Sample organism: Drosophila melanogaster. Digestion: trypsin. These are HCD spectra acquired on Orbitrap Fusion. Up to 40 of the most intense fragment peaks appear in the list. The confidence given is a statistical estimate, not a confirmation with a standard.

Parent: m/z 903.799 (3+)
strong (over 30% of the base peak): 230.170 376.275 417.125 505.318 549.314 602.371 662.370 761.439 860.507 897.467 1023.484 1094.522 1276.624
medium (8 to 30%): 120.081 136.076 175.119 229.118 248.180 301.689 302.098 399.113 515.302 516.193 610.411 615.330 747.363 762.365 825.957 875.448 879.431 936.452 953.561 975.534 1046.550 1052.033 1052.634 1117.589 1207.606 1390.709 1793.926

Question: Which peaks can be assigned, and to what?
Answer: 860.507 b6, 230.170 intact tag, 761.439 b5, 417.125 DGED internal, 1276.624 b10, 662.370 b4, 1023.484 y9, 1094.522 y10, 549.314 y4, 936.452 y8, 175.119 y1, 515.302 b3, 1207.606 y11, 120.081 imm. F, 975.534 b7, 229.118 LD internal, 879.431 y7, 302.098 DGE internal

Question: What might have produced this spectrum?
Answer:
1. (+229.16)-GLDFVVDGEDLLLASGSQDNFIR (confident)

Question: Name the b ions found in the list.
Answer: b3, b4, b5, b6, b7 and b10.

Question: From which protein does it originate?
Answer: Elongator complex protein 2 (Elp2, Q7K4B3), residues 210 to 232.

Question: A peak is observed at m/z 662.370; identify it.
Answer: What appears at m/z 662.370 is b4, namely the first 4 residues (GLDF), charge 1+.